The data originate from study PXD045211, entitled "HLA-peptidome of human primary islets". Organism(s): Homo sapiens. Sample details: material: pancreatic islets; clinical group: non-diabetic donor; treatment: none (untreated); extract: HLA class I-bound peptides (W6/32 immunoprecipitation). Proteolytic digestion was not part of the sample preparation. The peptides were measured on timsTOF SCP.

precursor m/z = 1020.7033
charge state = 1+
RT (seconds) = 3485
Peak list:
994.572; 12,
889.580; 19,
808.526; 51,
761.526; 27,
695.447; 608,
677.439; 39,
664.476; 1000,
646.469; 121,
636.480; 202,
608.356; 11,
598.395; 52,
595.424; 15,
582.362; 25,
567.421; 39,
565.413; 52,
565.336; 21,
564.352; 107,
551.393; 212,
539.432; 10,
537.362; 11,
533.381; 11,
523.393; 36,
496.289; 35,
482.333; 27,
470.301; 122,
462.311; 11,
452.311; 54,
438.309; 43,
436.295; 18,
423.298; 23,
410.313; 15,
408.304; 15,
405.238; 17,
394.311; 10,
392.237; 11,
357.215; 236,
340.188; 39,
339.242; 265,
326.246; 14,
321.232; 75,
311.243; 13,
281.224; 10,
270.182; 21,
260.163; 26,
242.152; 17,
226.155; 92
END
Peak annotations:
- y2+, 260.16
- y3+, 357.22
- y4+, 470.30
- y5+, 598.40
- y6+, 695.45
- y7+, 808.53
- b3+, 326.25
- b4+, 423.30
- b5+, 551.39
- b6+, 664.48
- b7+, 761.53
- b8+, 889.58
- y2-H2O+, 242.15
- b5-H2O+, 533.38
- b6-H2O+, 646.47
- a5+, 523.39
- a6+, 636.48
- internal PK, 226.16
- internal IPK, 339.24
- internal PKLP, 436.30
- internal PKLPQ, 564.35
Interpretation: VLIPKLPQL
Confidence: 0.99
Could also be: -
Mass error: +21.3 ppm
Backbone bonds with an ion: 7 of 8
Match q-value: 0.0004
Taxon: Homo sapiens